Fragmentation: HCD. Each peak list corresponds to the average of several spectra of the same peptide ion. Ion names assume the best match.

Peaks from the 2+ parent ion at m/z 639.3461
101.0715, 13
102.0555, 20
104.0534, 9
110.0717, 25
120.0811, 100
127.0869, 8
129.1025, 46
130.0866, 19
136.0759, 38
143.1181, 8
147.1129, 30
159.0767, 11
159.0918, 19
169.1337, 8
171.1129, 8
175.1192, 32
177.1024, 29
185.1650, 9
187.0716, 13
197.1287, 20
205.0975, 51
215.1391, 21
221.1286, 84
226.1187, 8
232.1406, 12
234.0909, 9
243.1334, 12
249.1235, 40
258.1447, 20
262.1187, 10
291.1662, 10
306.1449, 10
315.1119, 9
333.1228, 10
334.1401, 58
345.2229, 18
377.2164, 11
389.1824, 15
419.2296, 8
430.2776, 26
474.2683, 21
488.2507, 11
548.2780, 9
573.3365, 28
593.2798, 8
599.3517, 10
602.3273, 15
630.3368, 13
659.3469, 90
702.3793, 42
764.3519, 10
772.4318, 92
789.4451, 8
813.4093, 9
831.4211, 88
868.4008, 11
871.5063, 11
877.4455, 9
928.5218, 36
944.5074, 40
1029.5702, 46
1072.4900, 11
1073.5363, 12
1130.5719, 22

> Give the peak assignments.
175.1192 y(1) +R | 430.2776 y(4) +AIA | 602.3273 y(6) +GD | 659.3469 y(7) +G | 772.4318 y(8) +L | 871.5063 y(9) +V | 928.5218 y(10) +G | 1029.5702 y(11) +T | 249.1235 b(2) +TF | 389.1824 b(4)-18 | 488.2507 b(5)-18 | 221.1286 a(2) | 630.3368 precursor-18^2+ | 258.1447 internal TGV | 306.1449 internal FTG | 120.0811 imm F

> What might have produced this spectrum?
TFTGVLGGDAIAR
Match confidence: 0.99
Runners-up: none

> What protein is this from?
Beta-lactamase (ampC, P00811), residues 84 to 96.